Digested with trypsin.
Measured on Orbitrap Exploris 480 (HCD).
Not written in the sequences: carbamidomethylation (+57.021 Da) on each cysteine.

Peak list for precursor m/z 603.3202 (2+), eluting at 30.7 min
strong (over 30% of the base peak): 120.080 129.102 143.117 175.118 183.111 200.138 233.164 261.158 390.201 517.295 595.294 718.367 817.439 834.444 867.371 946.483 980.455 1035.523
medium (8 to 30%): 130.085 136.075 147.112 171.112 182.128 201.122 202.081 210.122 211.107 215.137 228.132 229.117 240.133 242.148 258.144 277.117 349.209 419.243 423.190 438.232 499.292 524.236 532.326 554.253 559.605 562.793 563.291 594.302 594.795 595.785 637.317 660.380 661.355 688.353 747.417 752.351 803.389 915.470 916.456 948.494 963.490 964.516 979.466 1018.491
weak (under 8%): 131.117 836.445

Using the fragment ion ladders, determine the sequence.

With a charge of 2+, the precursor at m/z 603.3202 amounts to 1204.626 Da as a neutral molecule.

y series read C-terminus first; origin at water plus a proton (19.018):
y1 175.118: +156.100 = R
y3 419.243: +244.125 = possibly F + P, or L/I + M (order not shown)
y4 532.326: +113.083 = L/I
y5 660.380: +128.054 = Q
y6 747.417: +87.037 = S
y7 834.444: +87.027 = S
y8 948.494: +114.050 = N
y9 1035.523: +87.029 = S
Step from the final y ion to the whole peptide (MH+): 170.11 = possibly A + V, or G + L/I (order not shown)

b ions read from the N-terminal end; the starting point is a proton (1.007):
b2 171.112: +170.105 = possibly A + V, or G + L/I (order not shown)
b3 258.144: +87.032 = S

These singly charged ions give only part of the sequence: [170.105 Da]SNSSQL[244.125 Da]R. Mass does not tell L from I, so L stands for either.

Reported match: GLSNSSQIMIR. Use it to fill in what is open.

- GL: calculated 170.106, observed 170.105
- MI: calculated 244.125, observed 244.125
Total: 1204.623 Da calculated, 1204.626 Da from the precursor.

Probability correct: 99%
What each peak is:
a2+ 143.117
b2+ 171.112
y1+ 175.118
b3-H2O+ 240.133
b3+ 258.144
y3+ 419.243
y4+ 532.326
y5+ 660.380
y6+ 747.417
y7+ 834.444
y8+ 948.494
y9-NH3+ 1018.491
y9+ 1035.523